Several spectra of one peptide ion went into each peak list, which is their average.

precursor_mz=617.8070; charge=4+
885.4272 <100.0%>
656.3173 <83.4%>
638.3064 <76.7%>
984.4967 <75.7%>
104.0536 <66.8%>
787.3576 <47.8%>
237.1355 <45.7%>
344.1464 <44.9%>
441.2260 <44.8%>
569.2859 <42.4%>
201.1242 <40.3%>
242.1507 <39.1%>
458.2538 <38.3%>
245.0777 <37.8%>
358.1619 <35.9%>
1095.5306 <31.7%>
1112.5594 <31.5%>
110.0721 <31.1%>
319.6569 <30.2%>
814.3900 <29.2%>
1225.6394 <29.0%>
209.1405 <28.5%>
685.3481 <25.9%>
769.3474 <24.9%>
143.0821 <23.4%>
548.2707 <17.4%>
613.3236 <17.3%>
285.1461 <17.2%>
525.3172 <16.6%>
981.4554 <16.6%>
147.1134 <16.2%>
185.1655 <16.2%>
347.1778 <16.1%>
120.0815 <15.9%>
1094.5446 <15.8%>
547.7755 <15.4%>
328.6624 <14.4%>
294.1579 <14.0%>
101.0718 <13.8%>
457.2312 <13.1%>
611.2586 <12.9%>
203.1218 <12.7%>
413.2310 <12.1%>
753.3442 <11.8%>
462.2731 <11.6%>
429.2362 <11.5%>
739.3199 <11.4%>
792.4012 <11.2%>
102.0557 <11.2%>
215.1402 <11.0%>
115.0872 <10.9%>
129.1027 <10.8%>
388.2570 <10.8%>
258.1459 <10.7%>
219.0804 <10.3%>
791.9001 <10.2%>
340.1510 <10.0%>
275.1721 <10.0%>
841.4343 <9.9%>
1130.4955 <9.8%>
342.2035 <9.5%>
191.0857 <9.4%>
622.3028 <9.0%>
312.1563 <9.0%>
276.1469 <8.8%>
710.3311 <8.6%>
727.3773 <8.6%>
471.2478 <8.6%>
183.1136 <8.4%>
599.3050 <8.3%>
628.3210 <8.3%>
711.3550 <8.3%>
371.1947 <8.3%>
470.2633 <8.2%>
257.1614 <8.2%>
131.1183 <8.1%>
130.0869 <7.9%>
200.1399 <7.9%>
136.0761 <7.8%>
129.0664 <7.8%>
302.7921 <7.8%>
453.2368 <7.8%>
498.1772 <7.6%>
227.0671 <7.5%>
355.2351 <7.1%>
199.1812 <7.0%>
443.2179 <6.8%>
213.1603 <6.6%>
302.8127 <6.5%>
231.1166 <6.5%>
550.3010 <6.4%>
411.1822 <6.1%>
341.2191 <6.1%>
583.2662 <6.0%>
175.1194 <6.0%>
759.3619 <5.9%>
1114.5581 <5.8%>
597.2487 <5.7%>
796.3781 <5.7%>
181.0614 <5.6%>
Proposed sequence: HVGFQSMVEDILQVAEC[Carbamidomethyl]HLQK
Conf.: confident, 99%
Elemental formula: C107H170N30O33S2; Monoisotopic mass: 2467.1988 Da; Share of listed intensity explained: 79%; Stretches of unproven order: H1-V2
Fragment matches: 101.0718: Imm-Q, 102.0557: Imm-E, 104.0536: Imm-M, 110.0721: Imm-H, 120.0815: Imm-F, 129.1027: y1-H2O, 130.0869: y1-NH3, 147.1134: y1, 191.0857: internal SM-CO, 203.1218: internal MV-CO, 209.1405: a2, 219.0804: internal SM, 227.0671: internal ED-H2O, 231.1166: internal MV, 237.1355: b2, 242.1507: internal LQ, 245.0777: internal ED, 257.1614: y2-H2O, 258.1459: y2-NH3, 275.1721: y2, 276.1469: b3-H2O, 285.1461: b5(2+), 294.1579: b3, 319.6569: b6-H2O(2+), 328.6624: b6(2+), 340.1510: internal EDI-H2O, 341.2191: internal LQV, 342.2035: internal DIL, 344.1464: internal VED, 355.2351: internal ILQ, 358.1619: internal EDI, 388.2570: y3, 411.1822: internal C[Carbamidomethyl]HL, 413.2310: a4, 441.2260: b4, 443.2179: y7(2+), 457.2312: internal VEDI, 470.2633: internal DILQ, 471.2478: internal EDIL, 498.1772: internal AEC[Carbamidomethyl]H, 525.3172: y4, 547.7755: y9-H2O(2+), 548.2707: y9-NH3(2+), 569.2859: b5, 613.3236: y10(2+), 628.3210: a6, 638.3064: b6-H2O, 656.3173: b6, 685.3481: y5, 727.3773: y12(2+), 759.3619: a7, 769.3474: b7-H2O, 787.3576: b7, 791.9001: y13(2+), 792.4012: b14(2+), 796.3781: y6-H2O, 814.3900: y6, 841.4343: y14(2+), 885.4272: y7, 984.4967: y8, 1094.5446: y9-H2O, 1095.5306: y9-NH3, 1112.5594: y9, 1130.4955: b10, 1225.6394: y10

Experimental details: The sample was sourced from Escherichia coli. Fragment ions were generated by HCD.